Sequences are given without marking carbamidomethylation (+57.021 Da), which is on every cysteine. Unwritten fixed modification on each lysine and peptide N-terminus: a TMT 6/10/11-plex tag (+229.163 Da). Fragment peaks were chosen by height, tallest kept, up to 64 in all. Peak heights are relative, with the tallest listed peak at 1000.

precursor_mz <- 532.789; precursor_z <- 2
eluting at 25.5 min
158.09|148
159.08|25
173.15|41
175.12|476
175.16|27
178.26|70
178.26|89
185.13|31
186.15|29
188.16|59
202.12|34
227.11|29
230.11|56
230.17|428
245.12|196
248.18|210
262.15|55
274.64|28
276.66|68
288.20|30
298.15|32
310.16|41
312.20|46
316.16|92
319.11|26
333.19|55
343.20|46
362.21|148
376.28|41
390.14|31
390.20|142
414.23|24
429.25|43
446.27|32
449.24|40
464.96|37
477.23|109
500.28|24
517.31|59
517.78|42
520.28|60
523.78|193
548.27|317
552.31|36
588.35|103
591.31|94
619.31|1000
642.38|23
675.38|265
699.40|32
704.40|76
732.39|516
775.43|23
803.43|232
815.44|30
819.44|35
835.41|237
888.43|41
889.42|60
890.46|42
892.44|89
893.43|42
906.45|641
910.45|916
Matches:
1) CSAALASR [confident, 99%]
Elemental formula: C40[13C]4H78N13[15N]O14S
Explained intensity: 61%
Cleavages seen: 7 of 7
From protein: vitamin-K-epoxide reductase (warfarin-sensitive) (Vkorc1l1, A0A9J7JH08)
Residues: 58-65
Protein's organism: Cricetulus griseus
Observed mass: 1063.563 Da
Residues whose order the peaks leave open: none
Peak assignments:
* 175.12 = y(1)
* 262.15 = y(2)
* 333.19 = y(3)
* 446.27 = y(4)
* 517.31 = y(5)
* 588.35 = y(6)
* 675.38 = y(7)
* 390.20 = b(1)
* 477.23 = b(2)
* 548.27 = b(3)
* 619.31 = b(4)
* 732.39 = b(5)
* 803.43 = b(6)
* 890.46 = b(7)
* 158.09 = y(1)-NH3
* 245.12 = y(2)-NH3
* 316.16 = y(3)-NH3
* 429.25 = y(4)-NH3
* 500.28 = y(5)-NH3
* 362.21 = a(1)
* 449.24 = a(2)
* 520.28 = a(3)
* 591.31 = a(4)
* 704.40 = a(5)
* 775.43 = a(6)
* 523.78 = p-H2O++
* 159.08 = int(SA)
* 185.13 = int(AL)
* 230.11 = int(SAA)
* 343.20 = int(SAAL)
* 230.17 = tag ion

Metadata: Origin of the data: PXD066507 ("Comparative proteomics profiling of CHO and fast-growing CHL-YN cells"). Sample source (organism): Cricetulus griseus. Sample details: tmt channels: CHO-K1-IgG cells, CHL-YN-IgG cells, lung tissue (triplicates); fraction: 12. Digestion was done with trypsin. These are HCD spectra acquired on Orbitrap Fusion Lumos.